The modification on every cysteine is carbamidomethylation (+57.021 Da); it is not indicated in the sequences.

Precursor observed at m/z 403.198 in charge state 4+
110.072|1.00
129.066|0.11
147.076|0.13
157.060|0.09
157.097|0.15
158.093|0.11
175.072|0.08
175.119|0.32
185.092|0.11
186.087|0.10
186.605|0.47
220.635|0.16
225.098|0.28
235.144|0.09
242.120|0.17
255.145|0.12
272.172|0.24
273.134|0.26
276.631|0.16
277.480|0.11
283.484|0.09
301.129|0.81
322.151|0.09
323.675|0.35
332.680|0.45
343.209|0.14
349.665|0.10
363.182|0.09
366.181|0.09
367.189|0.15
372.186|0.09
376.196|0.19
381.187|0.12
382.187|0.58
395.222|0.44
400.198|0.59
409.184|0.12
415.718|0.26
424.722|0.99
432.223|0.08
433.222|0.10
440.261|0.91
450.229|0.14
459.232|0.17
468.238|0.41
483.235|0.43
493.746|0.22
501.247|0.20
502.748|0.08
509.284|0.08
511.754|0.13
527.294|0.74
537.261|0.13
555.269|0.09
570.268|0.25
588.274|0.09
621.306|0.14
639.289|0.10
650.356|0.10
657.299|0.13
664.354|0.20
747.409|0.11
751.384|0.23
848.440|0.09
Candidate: HYVTSSSPSHSPAPR [confident]
Cleavages seen: 13 of 14 | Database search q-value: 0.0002 | Protein match: Mucin, putative (BN1205_024730, B6KJG3) | Precursor neutral mass: 1608.763 Da | Order taken from the database: H1-Y2
Peak identities: y1 +R = 175.119; y2 +P = 272.172; y3 +A = 343.209; y4 +P = 440.261; y4^2 = 220.635; y5 +S = 527.294; y6 +H = 664.354; y6^2 = 332.680; y7 +S = 751.384; y7^2 = 376.196; y8 +P = 848.440; y8^2 = 424.722; y8^3 = 283.484; y9^2 +S = 468.238; y10^2 +S = 511.754; y11^2 +S = 555.269; b2 +HY = 301.129; b3 +V = 400.198; b4 +T = 501.247; b5 +S = 588.274; y1-NH3 = 158.093; y2-NH3 = 255.145; y5-H2O = 509.284; y6-H2O^2 = 323.675; y7-H2O^2 = 367.189; y8-H2O^2 = 415.718; y9-H2O^2 = 459.232; y10-H2O^2 = 502.748; b3-H2O = 382.187; b4-H2O = 483.235; b4-H2O^2 = 242.120; b5-H2O = 570.268; b6-H2O = 657.299; a2 = 273.134; precursor^3 = 537.261; int(SS-CO) = 147.076; int(SS-H2O) = 157.060; int(SP-CO) = 157.097; int(SS) = 175.072; int(SP) = 185.092; int(SH) = 225.098; int(PSH) = 322.151; int(SPSH) = 409.184; immonium H = 110.072

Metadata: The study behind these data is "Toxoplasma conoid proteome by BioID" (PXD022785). The sample originates from Toxoplasma gondii RH. Experimental condition: strain: RH Δku80 TATi; material: tachyzoites; treatment: biotin; dose: 150 µM; time: 24 h; medium: ED1 medium in human foreskin fibroblasts; extract: streptavidin pulldown. Enzymatic digestion was performed using trypsin. The instrument used was Q Exactive.